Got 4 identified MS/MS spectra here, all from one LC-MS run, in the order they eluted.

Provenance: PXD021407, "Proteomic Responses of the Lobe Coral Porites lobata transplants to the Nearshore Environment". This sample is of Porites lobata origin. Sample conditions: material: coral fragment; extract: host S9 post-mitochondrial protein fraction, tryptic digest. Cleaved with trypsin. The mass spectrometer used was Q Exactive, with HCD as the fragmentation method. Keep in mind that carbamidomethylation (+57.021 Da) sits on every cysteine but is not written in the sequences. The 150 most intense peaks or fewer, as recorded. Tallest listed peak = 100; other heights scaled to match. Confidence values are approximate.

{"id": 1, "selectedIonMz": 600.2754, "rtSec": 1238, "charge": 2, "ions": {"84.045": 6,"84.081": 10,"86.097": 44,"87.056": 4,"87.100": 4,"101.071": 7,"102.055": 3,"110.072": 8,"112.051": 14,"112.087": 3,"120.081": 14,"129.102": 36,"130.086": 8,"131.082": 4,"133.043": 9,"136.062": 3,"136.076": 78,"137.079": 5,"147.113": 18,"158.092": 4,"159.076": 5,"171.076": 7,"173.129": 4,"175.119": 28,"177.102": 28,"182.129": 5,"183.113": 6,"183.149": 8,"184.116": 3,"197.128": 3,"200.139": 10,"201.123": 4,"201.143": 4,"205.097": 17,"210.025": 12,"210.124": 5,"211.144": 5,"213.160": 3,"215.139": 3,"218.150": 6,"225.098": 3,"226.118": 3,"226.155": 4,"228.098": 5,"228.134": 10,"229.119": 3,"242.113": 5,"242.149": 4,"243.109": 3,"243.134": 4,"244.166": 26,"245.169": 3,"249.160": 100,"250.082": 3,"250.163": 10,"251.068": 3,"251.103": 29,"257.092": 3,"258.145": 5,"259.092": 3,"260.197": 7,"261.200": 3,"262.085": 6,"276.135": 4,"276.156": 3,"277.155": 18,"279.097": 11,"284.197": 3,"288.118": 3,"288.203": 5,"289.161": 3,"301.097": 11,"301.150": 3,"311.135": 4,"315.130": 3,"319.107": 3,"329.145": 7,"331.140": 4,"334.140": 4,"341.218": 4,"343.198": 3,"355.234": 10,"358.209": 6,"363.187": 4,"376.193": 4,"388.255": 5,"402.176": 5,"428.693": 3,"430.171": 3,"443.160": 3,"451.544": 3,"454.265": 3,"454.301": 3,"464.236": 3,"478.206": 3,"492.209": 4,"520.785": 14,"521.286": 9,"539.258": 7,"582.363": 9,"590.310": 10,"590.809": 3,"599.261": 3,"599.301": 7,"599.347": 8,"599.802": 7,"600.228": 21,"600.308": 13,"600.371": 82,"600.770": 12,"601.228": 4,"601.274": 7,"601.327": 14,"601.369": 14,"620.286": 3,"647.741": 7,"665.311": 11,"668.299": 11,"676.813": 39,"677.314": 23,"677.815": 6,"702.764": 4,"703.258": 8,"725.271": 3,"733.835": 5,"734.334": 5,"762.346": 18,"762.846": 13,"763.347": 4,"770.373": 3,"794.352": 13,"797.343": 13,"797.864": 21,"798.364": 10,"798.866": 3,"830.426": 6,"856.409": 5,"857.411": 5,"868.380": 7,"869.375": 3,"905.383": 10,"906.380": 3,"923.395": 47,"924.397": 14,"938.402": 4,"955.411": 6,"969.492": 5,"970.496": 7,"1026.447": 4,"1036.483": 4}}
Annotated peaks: 84.045 imm(E-H2O), 84.081 imm(K-NH3), 86.097 imm(L/I), 87.056 imm(N), 87.100 imm(L/I) M+1, 102.055 imm(E), 129.102 y(1)-H2O, 130.086 y(1)-NH3, 136.076 imm(Y), 137.079 imm(Y) M+1, 147.113 y(1), 249.160 a(2), 250.163 a(2) M+1, 258.145 y(2)-H2O, 276.156 y(2), 277.155 b(2), 363.187 y(3), 464.236 y(4), 665.311 y(6), 794.352 y(7), 905.383 y(8)-H2O, 906.380 y(8)-H2O M+1, 923.395 y(8), 924.397 y(8) M+1, 1036.483 y(9)
Possible peptides: {"YIEESNTSEK": "near certain"}
Monoisotopic mass: 1198.5354 Da | Mass error: +0.7 ppm | From protein: Cysteine--tRNA ligase, cytoplasmic (PLOB_00001874, A0ABN8Q3S5) | Measured neutral mass: 1198.536 Da | Stretches of unproven order: S5-N6

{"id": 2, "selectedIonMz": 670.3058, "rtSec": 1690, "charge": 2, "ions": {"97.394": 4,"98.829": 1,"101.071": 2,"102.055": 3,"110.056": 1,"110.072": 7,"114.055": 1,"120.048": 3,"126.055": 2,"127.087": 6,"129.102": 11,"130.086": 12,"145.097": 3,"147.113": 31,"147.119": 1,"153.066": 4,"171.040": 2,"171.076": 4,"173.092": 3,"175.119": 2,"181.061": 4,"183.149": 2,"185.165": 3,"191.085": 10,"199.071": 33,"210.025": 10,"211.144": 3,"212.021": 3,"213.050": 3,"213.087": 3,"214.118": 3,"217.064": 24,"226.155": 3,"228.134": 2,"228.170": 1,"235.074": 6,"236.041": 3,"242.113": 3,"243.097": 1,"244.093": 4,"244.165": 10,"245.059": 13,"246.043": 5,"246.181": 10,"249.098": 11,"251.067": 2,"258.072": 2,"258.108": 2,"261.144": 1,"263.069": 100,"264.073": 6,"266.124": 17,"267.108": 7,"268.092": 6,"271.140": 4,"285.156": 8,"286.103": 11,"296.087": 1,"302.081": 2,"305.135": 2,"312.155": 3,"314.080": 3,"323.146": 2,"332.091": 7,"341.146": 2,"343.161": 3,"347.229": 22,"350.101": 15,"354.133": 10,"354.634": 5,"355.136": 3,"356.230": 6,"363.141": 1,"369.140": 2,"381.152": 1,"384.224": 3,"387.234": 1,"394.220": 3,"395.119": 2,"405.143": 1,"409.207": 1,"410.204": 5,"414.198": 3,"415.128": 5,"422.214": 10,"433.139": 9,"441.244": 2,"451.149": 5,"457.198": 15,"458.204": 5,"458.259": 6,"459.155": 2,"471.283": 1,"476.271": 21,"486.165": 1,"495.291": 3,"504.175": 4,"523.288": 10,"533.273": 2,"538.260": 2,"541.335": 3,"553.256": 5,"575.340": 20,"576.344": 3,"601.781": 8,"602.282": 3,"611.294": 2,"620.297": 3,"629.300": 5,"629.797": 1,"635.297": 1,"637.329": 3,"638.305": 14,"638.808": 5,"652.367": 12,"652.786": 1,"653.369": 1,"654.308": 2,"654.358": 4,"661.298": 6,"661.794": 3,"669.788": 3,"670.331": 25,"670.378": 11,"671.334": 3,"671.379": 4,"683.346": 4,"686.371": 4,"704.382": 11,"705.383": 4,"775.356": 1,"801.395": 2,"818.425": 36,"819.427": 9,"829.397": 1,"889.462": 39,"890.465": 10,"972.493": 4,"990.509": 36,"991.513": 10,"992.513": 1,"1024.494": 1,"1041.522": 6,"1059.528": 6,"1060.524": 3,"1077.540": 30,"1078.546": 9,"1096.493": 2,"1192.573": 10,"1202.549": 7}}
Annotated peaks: 102.055 imm(E), 120.048 a(1), 129.102 y(1)-H2O, 130.086 y(1)-NH3, 145.097 TA-CO internal, 147.113 y(1), 173.092 TA internal, 199.071 b(2)-CH4SO, 228.170 y(2)-H2O, 235.074 a(2), 244.093 NE internal, 245.059 b(2)-H2O, 246.181 y(2), 263.069 b(2), 264.073 b(2) M+1, 286.103 b(3)-CH4SO, 332.091 b(3)-H2O, 343.161 NEV internal, 347.229 y(3), 350.101 b(3), 414.198 ANEV internal, 433.139 b(4)-H2O, 451.149 b(4), 458.259 y(4)-H2O, 476.271 y(4), 504.175 b(5)-H2O, 575.340 y(5), 576.344 y(5) M+1, 638.305 precursor-CH4SO²⁺, 638.808 precursor-CH4SO²⁺ M+1, 661.298 precursor-H2O²⁺, 661.794 precursor-H2O²⁺ M+1, 686.371 y(6)-H2O, 704.382 y(6), 705.383 y(6) M+1, 801.395 y(7)-NH3, 818.425 y(7), 819.427 y(7) M+1, 889.462 y(8), 890.465 y(8) M+1, 972.493 y(9)-H2O, 990.509 y(9), 991.513 y(9) M+1, 992.513 y(9) M+2, 1059.528 y(10)-H2O, 1060.524 y(10)-H2O M+1, 1077.540 y(10), 1078.546 y(10) M+1, 1192.573 y(11)
Possible peptides: {"M[+15.9949]DSTANEVETVK": "near certain"}
Monoisotopic mass: 1338.5973 Da | Mass error: -0.2 ppm | From protein: Protein disulfide-isomerase (PLOB_00012322, A0ABN8QYD3) | Measured neutral mass: 1338.597 Da | Stretches of unproven order: none

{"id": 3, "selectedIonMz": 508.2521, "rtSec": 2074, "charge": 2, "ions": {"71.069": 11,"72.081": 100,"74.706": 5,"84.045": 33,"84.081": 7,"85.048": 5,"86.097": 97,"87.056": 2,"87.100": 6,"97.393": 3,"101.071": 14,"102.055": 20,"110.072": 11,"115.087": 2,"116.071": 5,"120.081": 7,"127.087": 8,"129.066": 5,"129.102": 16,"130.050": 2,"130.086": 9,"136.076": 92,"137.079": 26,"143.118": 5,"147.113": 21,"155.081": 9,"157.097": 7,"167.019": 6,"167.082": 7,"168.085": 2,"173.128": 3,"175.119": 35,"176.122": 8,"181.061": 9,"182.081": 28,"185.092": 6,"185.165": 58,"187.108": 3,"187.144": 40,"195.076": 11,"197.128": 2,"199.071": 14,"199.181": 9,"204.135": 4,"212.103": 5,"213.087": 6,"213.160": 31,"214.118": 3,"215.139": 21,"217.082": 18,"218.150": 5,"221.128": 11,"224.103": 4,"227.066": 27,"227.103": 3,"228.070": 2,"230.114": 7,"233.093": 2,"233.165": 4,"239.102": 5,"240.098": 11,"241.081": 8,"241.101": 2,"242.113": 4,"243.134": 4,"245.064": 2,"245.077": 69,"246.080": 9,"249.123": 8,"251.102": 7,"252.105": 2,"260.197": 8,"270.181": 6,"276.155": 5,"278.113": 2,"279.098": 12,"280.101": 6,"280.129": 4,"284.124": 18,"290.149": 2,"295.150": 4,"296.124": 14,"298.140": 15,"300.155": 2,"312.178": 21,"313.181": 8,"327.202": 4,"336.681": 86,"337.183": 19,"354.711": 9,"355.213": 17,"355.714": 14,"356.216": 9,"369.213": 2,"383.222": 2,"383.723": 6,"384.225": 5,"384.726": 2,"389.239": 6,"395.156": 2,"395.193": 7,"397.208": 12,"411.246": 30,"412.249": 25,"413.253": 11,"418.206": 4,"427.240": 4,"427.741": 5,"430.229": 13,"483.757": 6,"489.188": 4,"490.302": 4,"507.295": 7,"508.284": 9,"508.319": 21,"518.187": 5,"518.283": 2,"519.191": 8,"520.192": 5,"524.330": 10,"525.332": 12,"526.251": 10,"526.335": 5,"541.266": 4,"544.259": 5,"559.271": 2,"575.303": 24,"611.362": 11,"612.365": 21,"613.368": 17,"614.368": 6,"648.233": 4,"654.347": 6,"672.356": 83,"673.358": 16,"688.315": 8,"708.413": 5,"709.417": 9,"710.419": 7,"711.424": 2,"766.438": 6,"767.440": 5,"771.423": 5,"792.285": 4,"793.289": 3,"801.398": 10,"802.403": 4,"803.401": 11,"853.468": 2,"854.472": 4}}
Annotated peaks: 72.081 imm(V), 84.045 imm(E-H2O), 84.081 imm(K-NH3), 85.048 imm(E-H2O) M+1, 86.097 imm(L/I), 87.100 imm(L/I) M+1, 102.055 a(1), 129.102 y(1)-H2O, 130.086 y(1)-NH3, 147.113 y(1), 217.082 a(2), 227.066 b(2)-H2O, 228.070 b(2)-H2O M+1, 245.077 b(2), 246.080 b(2) M+1, 276.155 y(2), 284.124 PGE internal, 300.155 GEL internal, 336.681 y(6)²⁺, 337.183 y(6)²⁺ M+1, 389.239 y(3), 397.208 PGEL internal, 518.283 y(4), 526.251 PGELE internal, 575.303 y(5), 654.347 y(6)-H2O, 672.356 y(6), 673.358 y(6) M+1, 771.423 y(7)
Possible peptides: {"EDVPGELEK": "near certain"}
Monoisotopic mass: 1014.4870 Da | Mass error: +2.6 ppm | Measured neutral mass: 1014.490 Da | Stretches of unproven order: E1-D2
Probable second peptide in the scan: TLIEEPEGK (2+), giving 204.135 y(2), 215.139 b(2), 430.229 y(4), 559.271 y(5), 688.315 y(6), 801.398 y(7)

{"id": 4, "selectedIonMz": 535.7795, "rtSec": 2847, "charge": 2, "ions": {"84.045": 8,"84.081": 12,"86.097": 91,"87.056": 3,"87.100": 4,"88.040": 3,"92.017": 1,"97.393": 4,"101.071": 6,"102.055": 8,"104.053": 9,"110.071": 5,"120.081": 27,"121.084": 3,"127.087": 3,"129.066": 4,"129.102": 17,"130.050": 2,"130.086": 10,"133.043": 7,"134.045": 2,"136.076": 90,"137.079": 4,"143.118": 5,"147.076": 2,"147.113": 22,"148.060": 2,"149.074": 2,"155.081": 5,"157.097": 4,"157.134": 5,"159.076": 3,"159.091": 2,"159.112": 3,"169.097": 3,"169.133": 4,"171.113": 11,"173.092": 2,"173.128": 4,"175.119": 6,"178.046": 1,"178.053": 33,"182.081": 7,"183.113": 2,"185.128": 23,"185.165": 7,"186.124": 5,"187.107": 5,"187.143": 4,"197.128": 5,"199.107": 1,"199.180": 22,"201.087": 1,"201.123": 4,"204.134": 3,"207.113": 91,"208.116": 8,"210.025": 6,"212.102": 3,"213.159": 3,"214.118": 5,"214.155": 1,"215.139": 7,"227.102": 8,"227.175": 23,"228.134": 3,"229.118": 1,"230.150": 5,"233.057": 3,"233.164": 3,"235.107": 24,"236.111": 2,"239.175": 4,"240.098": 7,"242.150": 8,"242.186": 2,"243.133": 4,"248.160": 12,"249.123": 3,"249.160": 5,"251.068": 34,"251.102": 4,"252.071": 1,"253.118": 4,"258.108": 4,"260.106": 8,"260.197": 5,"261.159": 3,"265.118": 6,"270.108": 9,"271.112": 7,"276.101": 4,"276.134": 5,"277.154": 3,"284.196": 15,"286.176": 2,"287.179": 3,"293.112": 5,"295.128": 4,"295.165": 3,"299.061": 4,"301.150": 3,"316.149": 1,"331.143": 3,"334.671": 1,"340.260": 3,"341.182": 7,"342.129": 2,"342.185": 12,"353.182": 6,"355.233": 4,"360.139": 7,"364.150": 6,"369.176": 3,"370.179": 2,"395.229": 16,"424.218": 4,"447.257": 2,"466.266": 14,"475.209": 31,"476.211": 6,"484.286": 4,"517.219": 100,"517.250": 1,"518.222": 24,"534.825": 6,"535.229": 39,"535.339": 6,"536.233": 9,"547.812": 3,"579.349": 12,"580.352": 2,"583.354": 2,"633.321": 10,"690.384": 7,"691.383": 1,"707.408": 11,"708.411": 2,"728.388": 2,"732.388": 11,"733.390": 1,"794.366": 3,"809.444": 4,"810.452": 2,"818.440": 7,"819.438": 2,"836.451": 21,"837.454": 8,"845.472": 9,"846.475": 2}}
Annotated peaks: 84.045 imm(E-H2O), 84.081 imm(K-NH3), 86.097 imm(L/I), 87.100 imm(L/I) M+1, 101.071 imm(Q), 102.055 imm(E), 120.081 imm(F), 121.084 imm(F) M+1, 129.102 y(1)-H2O, 130.086 y(1)-NH3, 136.076 imm(Y), 137.079 imm(Y) M+1, 147.113 y(1), 157.134 LA-CO internal, 185.128 LA internal, 207.113 a(2), 208.116 a(2) M+1, 214.155 QL-CO internal, 230.150 y(2)-H2O, 235.107 b(2), 236.111 b(2) M+1, 240.098 EQ-H2O internal, 242.150 QL internal, 248.160 y(2), 249.123 FT internal, 258.108 EQ internal, 265.118 YE-CO internal, 293.112 YE internal, 364.150 b(3), 395.229 y(3), 466.266 y(4), 579.349 y(5), 580.352 y(5) M+1, 690.384 y(6)-NH3, 691.383 y(6)-NH3 M+1, 707.408 y(6), 708.411 y(6) M+1, 818.440 y(7)-H2O, 819.438 y(7)-H2O M+1, 836.451 y(7), 837.454 y(7) M+1
Possible peptides: {"AYEQLAFTK": "near certain"}
Monoisotopic mass: 1069.5444 Da | Mass error: +0.0 ppm | From protein: CHAT domain-containing protein (PLOB_00048571, A0ABN8PV89) | Measured neutral mass: 1069.544 Da | Stretches of unproven order: A1-Y2